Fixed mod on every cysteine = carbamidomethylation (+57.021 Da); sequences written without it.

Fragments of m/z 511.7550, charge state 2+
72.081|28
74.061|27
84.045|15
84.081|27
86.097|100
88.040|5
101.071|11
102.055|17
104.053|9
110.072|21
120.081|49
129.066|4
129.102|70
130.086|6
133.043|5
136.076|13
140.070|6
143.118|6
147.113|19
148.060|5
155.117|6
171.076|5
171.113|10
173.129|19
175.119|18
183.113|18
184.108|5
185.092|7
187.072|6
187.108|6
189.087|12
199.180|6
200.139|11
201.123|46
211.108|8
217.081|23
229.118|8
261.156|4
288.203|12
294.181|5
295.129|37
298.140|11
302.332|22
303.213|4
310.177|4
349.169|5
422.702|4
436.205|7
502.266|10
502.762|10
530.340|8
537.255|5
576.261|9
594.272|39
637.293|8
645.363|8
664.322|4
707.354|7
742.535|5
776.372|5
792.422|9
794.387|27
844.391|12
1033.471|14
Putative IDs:
1) EVSLGTSSDK (firm, 99%)
PTMs: none
Molecular formula: C41H71N11O19
Calculated mass: 1021.4928 Da
Precursor mass error: +2.6 ppm
Cleavages seen: 7 of 9
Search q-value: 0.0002
Peak identities:
72.081	V immonium
74.061	T immonium
84.045	E-H2O immonium
84.081	K-NH3 immonium
86.097	L/I immonium
88.040	D immonium
102.055	a1
129.102	y1-H2O
130.086	y1-NH3
147.113	y1
201.123	a2
211.108	b2-H2O
229.118	b2
298.140	b3-H2O
349.169	y3
436.205	y4
537.255	y5
576.261	y6-H2O
594.272	y6
707.354	y7
776.372	y8-H2O
794.387	y8

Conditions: The specimen is from Giardia duodenalis assemblage B. Sample details: strain: WBC6; material: trophozoites; genotype: wild type (untransfected); medium: modified TYI-S-33. The protein sample was treated with trypsin for digestion. Instrument and fragmentation method: Q Exactive HF, HCD.